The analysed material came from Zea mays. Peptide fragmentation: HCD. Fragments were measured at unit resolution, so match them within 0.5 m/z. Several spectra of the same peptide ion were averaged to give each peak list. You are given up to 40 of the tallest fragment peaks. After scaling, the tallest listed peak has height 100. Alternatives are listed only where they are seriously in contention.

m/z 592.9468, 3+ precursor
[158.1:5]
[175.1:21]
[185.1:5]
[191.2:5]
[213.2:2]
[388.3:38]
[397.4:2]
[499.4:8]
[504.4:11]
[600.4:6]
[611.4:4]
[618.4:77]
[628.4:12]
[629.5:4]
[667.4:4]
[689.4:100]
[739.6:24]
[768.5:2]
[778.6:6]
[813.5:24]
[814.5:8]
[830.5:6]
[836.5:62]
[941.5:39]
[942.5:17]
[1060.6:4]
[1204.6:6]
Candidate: GQNLRDEQFADDNVR [secure]
Modifications: none; Molecular formula: C72H113N25O28; Calculated mass: 1775.8187 Da; Intensity explained: 85%
Interpreted peaks: {"y(1)": 175.1, "y(3)": 388.3, "y(5)-H2O": 600.4, "y(5)": 618.4, "b(6)-NH3": 667.4, "y(6)": 689.4, "y(12)++": 739.6, "b(7)": 813.5, "b(7) isotope": 814.5, "y(7)": 836.5, "b(8)": 941.5, "b(8) isotope": 942.5, "a(9)": 1060.6}